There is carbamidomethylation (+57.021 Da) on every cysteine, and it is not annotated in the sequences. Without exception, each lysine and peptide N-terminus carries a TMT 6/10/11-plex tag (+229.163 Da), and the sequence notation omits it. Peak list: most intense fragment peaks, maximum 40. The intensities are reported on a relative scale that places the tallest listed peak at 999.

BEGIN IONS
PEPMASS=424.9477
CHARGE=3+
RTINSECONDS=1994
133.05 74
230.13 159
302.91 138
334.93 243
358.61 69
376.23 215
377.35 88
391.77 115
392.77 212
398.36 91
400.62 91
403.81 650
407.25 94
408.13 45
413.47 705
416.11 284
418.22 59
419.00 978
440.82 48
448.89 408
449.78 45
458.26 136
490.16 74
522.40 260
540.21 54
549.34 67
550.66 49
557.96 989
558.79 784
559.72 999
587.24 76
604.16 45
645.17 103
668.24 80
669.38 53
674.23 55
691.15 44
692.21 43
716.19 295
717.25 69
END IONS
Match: QVIVIDK
Assignment confidence: moderate
Also possible: none close
Observed mass: 1271.821 Da
Explained peaks: y1 +K at 376.23; y3^2 +ID at 302.91; y6^2 +VIV at 458.26; b5^2 at 391.77; precursor-H2O^3 at 419.00

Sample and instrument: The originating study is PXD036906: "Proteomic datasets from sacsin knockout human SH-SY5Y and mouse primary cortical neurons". This one is from Mus musculus. The enzyme used for digestion was trypsin. Fragmentation by CID. The fragment scans are low resolution (about ±0.5 m/z).